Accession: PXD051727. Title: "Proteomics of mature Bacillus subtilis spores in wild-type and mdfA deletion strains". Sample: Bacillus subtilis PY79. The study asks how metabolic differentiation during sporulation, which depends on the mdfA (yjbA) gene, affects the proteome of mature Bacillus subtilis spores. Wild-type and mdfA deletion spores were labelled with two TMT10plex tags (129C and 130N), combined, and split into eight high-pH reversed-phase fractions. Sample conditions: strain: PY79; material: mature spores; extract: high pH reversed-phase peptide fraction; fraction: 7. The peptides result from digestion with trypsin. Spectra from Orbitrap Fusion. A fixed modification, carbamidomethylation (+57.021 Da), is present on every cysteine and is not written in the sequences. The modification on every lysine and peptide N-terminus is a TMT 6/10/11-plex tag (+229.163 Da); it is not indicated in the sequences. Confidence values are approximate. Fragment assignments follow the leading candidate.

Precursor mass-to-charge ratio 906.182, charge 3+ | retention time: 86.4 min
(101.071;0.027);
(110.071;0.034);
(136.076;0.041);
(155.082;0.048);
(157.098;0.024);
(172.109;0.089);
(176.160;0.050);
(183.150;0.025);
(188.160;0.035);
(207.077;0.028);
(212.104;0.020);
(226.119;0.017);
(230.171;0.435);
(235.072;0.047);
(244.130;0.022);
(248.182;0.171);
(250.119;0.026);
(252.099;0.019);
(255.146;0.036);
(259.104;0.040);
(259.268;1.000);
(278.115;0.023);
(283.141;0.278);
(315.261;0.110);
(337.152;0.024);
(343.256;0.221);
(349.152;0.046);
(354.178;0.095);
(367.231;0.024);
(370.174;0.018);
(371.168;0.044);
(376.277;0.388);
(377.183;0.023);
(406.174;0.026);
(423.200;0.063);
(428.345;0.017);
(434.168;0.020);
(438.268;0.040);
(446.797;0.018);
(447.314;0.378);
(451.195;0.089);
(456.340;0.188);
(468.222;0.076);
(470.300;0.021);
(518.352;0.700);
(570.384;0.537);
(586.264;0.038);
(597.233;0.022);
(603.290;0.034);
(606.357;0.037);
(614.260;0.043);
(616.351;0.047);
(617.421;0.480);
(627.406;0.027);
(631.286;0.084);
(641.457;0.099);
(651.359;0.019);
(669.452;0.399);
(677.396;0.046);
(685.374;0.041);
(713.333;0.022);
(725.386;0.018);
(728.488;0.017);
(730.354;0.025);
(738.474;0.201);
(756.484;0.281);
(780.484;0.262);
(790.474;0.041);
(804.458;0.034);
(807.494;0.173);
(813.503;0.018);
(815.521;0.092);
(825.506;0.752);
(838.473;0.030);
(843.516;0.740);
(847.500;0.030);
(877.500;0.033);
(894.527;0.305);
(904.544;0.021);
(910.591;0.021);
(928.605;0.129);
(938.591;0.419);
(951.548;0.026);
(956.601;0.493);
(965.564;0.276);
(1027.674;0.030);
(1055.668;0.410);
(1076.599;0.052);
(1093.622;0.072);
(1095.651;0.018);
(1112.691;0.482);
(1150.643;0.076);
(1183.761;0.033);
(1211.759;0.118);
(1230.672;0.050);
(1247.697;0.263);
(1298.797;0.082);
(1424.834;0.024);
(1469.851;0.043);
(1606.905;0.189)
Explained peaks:
m/z 376.277: y_1 +K
m/z 447.314: y_2 +A
m/z 518.352: y_3 +A
m/z 617.421: y_4 +V
m/z 780.484: y_5 +Y
m/z 894.527: y_6 +N
m/z 965.564: y_7 +A
m/z 1093.622: y_8 +Q
m/z 1150.643: y_9 +G
m/z 1247.697: y_10 +P
m/z 343.256: b_1 +I
m/z 456.340: b_2 +I
m/z 570.384: b_3 +N
m/z 669.452: b_4 +V
m/z 756.484: b_5 +S
m/z 843.516: b_6 +S
m/z 956.601: b_7 +I
m/z 1055.668: b_8 +V
m/z 1112.691: b_9 +G
m/z 1211.759: b_10 +V
m/z 1298.797: b_11 +S
m/z 1469.851: b_13 +GN
m/z 877.500: y_6-NH3
m/z 1076.599: y_8-NH3
m/z 1230.672: y_10-NH3
m/z 738.474: b_5-H2O
m/z 825.506: b_6-H2O
m/z 938.591: b_7-H2O
m/z 1606.905: b_15-NH3
m/z 315.261: a_1
m/z 428.345: a_2
m/z 641.457: a_4
m/z 728.488: a_5
m/z 815.521: a_6
m/z 928.605: a_7
m/z 1027.674: a_8
m/z 1183.761: a_10
m/z 155.082: PG internal
m/z 157.098: VG internal
m/z 212.104: NP internal
m/z 226.119: GVS-H2O internal
m/z 244.130: GVS internal
m/z 250.119: NY-CO internal
m/z 259.104: SGN internal
m/z 278.115: NY internal
m/z 283.141: PGQ internal
m/z 349.152: ANY internal
m/z 354.178: PGQA internal
m/z 371.168: GQAN internal
m/z 377.183: NYV internal
m/z 468.222: PGQAN internal
m/z 631.286: PGQANY internal
m/z 101.071: immonium Q
m/z 136.076: immonium Y
m/z 230.171: cleaved tag
Candidates, best first:
#1 IINVSSIVGVSGNPGQANYVAAK [high]
Mods: only the fixed ones | Chemical formula: C115[13C]8H204N30[15N]2O36 | Calculated monoisotopic mass: 2715.5325 Da | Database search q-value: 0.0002 | From protein: 3-oxoacyl-[acyl-carrier-protein] reductase FabG (fabG, P51831) | Location: 136-158 | Species: Bacillus subtilis | Precursor neutral mass: 2715.524 Da | Order not fixed by the main ion series: G12-N13